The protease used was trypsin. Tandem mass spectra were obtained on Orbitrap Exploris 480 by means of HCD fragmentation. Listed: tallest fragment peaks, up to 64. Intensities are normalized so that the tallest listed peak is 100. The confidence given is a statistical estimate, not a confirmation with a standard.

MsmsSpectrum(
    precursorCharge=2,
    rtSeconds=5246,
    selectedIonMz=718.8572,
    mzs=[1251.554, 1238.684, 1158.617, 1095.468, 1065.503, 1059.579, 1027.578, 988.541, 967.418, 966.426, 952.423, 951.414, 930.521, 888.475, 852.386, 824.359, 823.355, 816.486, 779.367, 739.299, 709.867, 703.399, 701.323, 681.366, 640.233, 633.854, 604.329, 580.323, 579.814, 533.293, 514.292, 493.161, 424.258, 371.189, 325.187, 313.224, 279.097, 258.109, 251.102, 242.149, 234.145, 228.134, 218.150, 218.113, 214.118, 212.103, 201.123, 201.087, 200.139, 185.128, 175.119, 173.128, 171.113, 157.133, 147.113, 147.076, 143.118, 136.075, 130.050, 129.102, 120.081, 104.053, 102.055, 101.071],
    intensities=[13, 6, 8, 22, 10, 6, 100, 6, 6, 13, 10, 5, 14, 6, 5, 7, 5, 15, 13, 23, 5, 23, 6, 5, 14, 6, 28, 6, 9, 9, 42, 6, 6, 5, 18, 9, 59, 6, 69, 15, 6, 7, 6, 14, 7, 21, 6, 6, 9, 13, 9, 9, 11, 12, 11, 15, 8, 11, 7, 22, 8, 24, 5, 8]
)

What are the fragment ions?
  104.053 imm M
  129.102 y1-H2O
  136.075 imm Y
  143.118 internal-VA-CO
  147.113 y1
  171.113 internal-VA
  173.128 internal-LS-CO
  200.139 internal-NL-CO
  201.123 internal-LS
  212.103 internal-PN
  228.134 internal-NL
  234.145 y2
  242.149 internal-VAA
  251.102 a2
  258.109 internal-AAD
  279.097 b2
  325.187 internal-PNL
  371.189 internal-AADL
  424.258 internal-PNLV
  514.292 y10²⁺
  533.293 y5
  579.814 y11²⁺
  604.329 y6
  703.399 y7
  816.486 y8
  930.521 y9
  1027.578 y10
  1158.617 y11

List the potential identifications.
{"DYMPNLVAADLSK": "very strong"}

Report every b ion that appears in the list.
b2.

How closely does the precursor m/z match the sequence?
The m/z calculates to 718.8581, so the error is -1.3 ppm.